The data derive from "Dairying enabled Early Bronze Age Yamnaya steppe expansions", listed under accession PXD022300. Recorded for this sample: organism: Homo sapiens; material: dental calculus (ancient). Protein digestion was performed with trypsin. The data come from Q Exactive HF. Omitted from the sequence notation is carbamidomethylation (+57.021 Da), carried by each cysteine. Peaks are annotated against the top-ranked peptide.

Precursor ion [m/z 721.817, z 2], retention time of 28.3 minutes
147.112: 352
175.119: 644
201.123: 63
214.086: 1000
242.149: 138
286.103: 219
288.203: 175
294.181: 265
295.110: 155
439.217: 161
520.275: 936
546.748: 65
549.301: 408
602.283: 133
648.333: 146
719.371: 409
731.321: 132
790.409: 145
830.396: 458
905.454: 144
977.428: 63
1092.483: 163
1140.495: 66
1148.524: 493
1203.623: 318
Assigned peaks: 147.112 [y(1)], 294.181 [y(2)], 520.275 [y(4)], 648.333 [y(6)], 719.371 [y(7)], 790.409 [y(8)], 1148.524 [y(11)], 295.110 [b(2)]
Match: FM(ox)DDQAAGAPEFK, almost certain
Modifications: oxidation on M2 | Calculated mass: 1441.6184 Da | Intensity explained: 40% | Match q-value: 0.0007 | Precursor neutral mass: 1441.619 Da | Residues whose order the peaks leave open: F1-M2, D3-Q5, G8-A9, P10-E11
Further peaks fit a co-eluting peptide: STDYM(ox)VEYYEK, charge 2, m/z 722.31; its peaks: 439.217 [y(3)], 602.283 [y(4)], 731.321 [y(5)], 830.396 [y(6)], 977.428 [y(7)], 1140.495 [y(8)]